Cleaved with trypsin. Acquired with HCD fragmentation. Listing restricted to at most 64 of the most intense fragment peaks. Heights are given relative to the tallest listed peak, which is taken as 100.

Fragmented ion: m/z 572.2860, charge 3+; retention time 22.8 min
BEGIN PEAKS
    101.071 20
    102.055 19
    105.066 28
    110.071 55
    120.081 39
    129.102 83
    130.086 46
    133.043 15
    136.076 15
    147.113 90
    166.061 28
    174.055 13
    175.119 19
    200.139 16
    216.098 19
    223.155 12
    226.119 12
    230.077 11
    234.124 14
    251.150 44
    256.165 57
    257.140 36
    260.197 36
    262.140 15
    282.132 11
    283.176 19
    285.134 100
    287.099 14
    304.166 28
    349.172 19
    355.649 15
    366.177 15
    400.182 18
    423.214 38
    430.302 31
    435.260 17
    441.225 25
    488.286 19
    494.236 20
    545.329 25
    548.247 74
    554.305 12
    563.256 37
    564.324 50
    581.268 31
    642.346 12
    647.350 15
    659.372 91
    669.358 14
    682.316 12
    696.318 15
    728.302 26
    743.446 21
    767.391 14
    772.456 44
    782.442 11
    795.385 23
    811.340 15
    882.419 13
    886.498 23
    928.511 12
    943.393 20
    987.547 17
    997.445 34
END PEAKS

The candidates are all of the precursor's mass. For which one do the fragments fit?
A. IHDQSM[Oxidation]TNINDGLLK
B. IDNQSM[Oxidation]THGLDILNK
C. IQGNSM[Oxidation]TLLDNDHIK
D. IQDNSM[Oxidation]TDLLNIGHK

IHDQSM[Oxidation]TNINDGLLK, candidate A.

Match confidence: confident, 99%
Peak identities:
m/z 147.113: y1
m/z 260.197: y2
m/z 430.302: y4
m/z 545.329: y5
m/z 659.372: y6
m/z 772.456: y7
m/z 886.498: y8
m/z 987.547: y9
m/z 251.150: b2
m/z 366.177: b3
m/z 494.236: b4
m/z 581.268: b5
m/z 728.302: b6
m/z 943.393: b8
m/z 129.102: y1-18
m/z 130.086: y1-17
m/z 642.346: y6-17
m/z 563.256: b5-18
m/z 282.132: b5-18^2+
m/z 355.649: b6-18^2+
m/z 811.340: b7-18
m/z 223.155: a2
m/z 287.099: int NDG
m/z 400.182: int INDG
m/z 101.071: imm(Q)
m/z 110.071: imm(H)